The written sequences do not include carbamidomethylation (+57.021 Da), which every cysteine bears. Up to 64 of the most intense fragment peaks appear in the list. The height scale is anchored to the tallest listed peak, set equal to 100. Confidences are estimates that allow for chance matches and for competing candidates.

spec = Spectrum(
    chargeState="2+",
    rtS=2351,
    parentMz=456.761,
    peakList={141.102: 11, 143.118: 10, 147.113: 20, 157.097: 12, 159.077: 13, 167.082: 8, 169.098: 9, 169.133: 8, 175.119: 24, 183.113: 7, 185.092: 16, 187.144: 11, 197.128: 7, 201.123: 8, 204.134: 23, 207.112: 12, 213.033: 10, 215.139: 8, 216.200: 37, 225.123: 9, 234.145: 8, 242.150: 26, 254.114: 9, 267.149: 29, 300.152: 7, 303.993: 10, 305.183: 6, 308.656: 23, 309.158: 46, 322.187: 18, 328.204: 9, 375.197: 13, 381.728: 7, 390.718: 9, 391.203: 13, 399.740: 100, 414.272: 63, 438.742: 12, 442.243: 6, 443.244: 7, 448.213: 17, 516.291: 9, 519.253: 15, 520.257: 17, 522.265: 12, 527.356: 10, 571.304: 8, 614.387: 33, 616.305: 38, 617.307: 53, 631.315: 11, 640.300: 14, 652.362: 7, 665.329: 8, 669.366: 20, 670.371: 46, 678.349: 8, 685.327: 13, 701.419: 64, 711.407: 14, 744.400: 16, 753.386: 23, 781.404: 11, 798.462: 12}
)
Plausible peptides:
* GGPSSLPLGK, high, 99%
Chemical formula: C40H69N11O13; Calculated monoisotopic mass: 911.5076 Da; Cleavages seen: 7 of 9; From protein: Brain enriched myelin associated protein 1 (BCAS1, A0A3Q1LQB6); Location: 390-399
Annotated peaks:
399.740 → y8^2
701.419 → y7
414.272 → y4
614.387 → y6
204.134 → y2
147.113 → y1
527.356 → y5

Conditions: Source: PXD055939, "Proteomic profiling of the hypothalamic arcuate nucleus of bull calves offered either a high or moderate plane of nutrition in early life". Organism of origin: Bos taurus. The study asks how a high versus moderate plane of nutrition from 2 to 12 weeks of age affects the proteome of the hypothalamic arcuate nucleus in dairy bull calves, in the context of earlier reproductive development. Arcuate nucleus tissue was collected at 12 weeks of age from calves in both diet groups and analysed by label-free proteomics, alongside miRNA and mRNA sequencing. Digestion was done with trypsin. Instrument and fragmentation method: Q Exactive HF, HCD.